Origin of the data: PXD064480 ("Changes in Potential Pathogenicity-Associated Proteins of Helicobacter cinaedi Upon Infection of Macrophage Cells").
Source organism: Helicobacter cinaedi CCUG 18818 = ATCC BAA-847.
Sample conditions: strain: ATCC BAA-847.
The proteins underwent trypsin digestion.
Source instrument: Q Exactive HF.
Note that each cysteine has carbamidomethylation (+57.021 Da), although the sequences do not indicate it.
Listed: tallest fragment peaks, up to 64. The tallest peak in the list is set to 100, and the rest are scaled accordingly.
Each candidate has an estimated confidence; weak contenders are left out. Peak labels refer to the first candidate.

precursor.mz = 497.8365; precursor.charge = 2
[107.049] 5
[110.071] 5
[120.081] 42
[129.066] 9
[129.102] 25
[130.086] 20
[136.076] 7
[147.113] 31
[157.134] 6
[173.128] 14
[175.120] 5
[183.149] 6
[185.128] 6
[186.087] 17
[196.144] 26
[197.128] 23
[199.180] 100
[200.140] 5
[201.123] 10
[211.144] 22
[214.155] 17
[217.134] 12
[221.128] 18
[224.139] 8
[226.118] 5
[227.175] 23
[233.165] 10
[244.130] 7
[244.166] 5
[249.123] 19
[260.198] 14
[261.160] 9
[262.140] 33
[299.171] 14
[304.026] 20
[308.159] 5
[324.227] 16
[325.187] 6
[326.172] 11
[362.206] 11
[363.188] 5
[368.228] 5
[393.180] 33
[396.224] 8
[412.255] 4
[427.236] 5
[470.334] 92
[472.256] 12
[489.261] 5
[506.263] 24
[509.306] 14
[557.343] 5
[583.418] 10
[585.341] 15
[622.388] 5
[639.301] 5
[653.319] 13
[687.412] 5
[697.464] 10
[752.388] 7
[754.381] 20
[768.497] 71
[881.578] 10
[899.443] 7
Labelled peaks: y1 (147.11), y2 (260.20), y4 (470.33), y5 (583.42), y6 (697.46), y7 (768.50), y8 (881.58), b2 (227.18), b4 (412.26), b6 (622.39), y1-H2O (129.10), y1-NH3 (130.09), a2 (199.18), internal-IAN (299.17), internal-IPL (324.23), internal-NIP (325.19), internal-ANIP (396.22)
Peptide: IIANIPLIK - 0.99
Mods: none; Molecular formula: C48H87N11O11; Calculated mass: 993.6587 Da; Matched intensity: 44%; Backbone bonds with an ion: 8 of 8; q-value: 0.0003; Species: Helicobacter cinaedi; Residues whose order the peaks leave open: none